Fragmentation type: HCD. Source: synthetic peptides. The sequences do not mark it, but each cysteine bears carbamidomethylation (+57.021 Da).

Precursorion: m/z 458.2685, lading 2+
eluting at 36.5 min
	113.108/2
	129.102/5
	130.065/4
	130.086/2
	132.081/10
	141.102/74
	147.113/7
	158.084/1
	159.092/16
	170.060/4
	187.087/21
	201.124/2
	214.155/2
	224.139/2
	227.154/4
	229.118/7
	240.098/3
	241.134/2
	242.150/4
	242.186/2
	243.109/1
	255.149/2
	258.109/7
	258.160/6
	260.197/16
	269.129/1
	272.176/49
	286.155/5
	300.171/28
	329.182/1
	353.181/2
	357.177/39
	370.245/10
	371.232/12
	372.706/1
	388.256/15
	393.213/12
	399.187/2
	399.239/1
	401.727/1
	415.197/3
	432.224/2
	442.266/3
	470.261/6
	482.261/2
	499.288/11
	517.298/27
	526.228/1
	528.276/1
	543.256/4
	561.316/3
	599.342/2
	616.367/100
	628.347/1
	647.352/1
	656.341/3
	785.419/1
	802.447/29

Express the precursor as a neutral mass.
From (m/z − 1.00728) × 2 we get 914.522 Da.

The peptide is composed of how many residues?
It has 7 residues.

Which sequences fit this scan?
LWVEQLK - confident, 99%

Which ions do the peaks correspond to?
129.102 -> y1-18; 130.086 -> y1-17; 147.113 -> y1; 159.092 -> imm(W); 201.124 -> int. VE-28; 214.155 -> int. QL-28; 229.118 -> int. VE; 240.098 -> int. EQ-18; 242.150 -> int. QL; 242.186 -> y2-18; 258.109 -> int. EQ; 258.160 -> int. WV-28; 260.197 -> y2; 272.176 -> a2; 286.155 -> int. WV; 300.171 -> b2; 357.177 -> int. VEQ; 370.245 -> y3-18; 371.232 -> y3-17; 388.256 -> y3; 393.213 -> y6-17^2+; 399.239 -> b3; 401.727 -> y6^2+; 415.197 -> int. WVE; 470.261 -> int. VEQL; 499.288 -> y4-18; 517.298 -> y4; 528.276 -> b4; 543.256 -> int. WVEQ; 599.342 -> y5-17; 616.367 -> y5; 628.347 -> a5; 656.341 -> b5; 785.419 -> y6-17; 802.447 -> y6

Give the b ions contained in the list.
b2, b3, b4 and b5.

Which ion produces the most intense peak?
Assignment for m/z 616.367: y5, i.e. the last 5 residues (VEQLK), charge 1+.